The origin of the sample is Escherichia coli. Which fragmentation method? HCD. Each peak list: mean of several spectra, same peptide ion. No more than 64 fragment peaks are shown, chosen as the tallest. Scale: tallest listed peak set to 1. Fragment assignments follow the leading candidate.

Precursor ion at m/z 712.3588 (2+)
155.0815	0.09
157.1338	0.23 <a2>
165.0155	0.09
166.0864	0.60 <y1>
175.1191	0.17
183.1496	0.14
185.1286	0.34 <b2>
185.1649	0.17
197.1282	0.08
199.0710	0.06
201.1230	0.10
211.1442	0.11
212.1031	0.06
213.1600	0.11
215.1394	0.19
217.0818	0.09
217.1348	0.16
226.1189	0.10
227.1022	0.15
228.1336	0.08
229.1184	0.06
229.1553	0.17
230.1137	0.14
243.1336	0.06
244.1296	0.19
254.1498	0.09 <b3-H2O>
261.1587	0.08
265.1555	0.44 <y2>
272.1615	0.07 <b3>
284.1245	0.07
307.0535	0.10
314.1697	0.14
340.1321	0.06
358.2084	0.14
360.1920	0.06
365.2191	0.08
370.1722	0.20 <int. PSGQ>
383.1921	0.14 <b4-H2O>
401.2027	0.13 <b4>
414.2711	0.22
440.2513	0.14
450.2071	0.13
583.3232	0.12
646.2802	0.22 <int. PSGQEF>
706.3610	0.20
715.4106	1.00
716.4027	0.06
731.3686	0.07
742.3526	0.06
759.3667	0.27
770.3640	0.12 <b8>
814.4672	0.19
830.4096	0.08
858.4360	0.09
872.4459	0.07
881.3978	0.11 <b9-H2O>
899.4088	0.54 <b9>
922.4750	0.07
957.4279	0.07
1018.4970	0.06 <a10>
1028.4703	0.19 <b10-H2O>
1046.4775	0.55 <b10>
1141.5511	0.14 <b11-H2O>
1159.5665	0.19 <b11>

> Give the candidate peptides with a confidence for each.
#1 LASEPSGQEFLVF: high

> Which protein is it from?
Chemotaxis protein CheW (cheW, P0A964), residues 10 to 22.

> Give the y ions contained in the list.
y1 and y2.